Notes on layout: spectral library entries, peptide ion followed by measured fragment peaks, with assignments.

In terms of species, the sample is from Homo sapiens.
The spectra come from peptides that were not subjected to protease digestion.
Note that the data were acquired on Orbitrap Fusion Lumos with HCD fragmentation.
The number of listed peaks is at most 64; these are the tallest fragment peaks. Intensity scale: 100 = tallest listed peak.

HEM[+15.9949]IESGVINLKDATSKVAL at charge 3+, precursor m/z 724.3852
```
110.071|25 <imm H>
120.081|30
129.102|81
136.076|24
143.081|12
143.118|13
155.082|16
171.076|25
171.113|21
182.081|15
203.139|18 <y2>
216.134|17
226.119|11
228.134|16
267.109|31 <b2>
336.257|15
404.095|42
451.782|10
452.285|12
506.741|10 <b9^2>
583.369|13
602.315|12
631.341|12
635.672|13
641.662|10
647.676|14
651.003|26
657.008|19
657.340|34
671.354|13
673.351|12
680.687|28
689.418|10 <y7>
703.053|24 <precursor-64^3>
703.718|14
741.868|16 <b13^2>
777.384|12 <b14^2>
783.484|12
800.324|41 <b7>
804.452|21 <y8>
827.912|12 <b15^2>
835.406|18
837.416|10
858.464|12
871.413|17
879.933|16
880.434|25
899.393|100 <b8>
902.556|11
903.465|10
927.456|10
930.550|31
932.550|22
935.470|30 <b17^2>
953.014|13 <y18^2>
976.498|13 <b18-17^2>
985.520|10
1012.476|46 <b9>
1015.638|17
1043.637|49
1126.519|34 <b10>
1159.667|10 <y11>
1239.601|25 <b11>
1256.623|10
```
Confidence: 0.99

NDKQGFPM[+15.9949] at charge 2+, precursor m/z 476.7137
```
110.071|4
120.081|6 <imm F>
129.102|20
133.061|2
136.076|5
143.118|2
152.057|2
166.053|19 <y1>
166.086|3
169.097|2
171.076|2
182.081|3
184.072|2
199.108|18 <y2-64>
199.180|16
202.082|3 <a2>
226.118|3
227.176|4
230.077|4 <b2>
263.106|100 <y2>
323.135|2
331.667|4
333.155|6 <int(QGF)>
340.162|3 <b3-18>
341.146|2 <b3-17>
358.173|2 <b3>
382.172|2
410.174|3 <y3>
432.187|6
433.256|2
441.220|2
444.223|2
444.715|2 <precursor-64^2>
449.225|2
461.251|6 <int(KQGF)>
463.288|4
470.296|2
486.232|3 <b4>
526.224|4 <b5-17>
538.263|2
541.240|2
543.253|2 <b5>
558.265|2
562.264|2
562.355|4
569.238|2
576.277|3
586.261|5
588.276|2
595.285|2
645.300|3
655.282|3
656.269|3
659.349|2 <y6-64>
662.327|3 <a6>
672.307|3 <b6-18>
673.294|12 <b6-17>
690.321|11 <b6>
723.348|6 <y6>
725.420|25
784.360|2
838.377|3 <y7>
838.504|5
848.363|5
```
Confidence: 0.99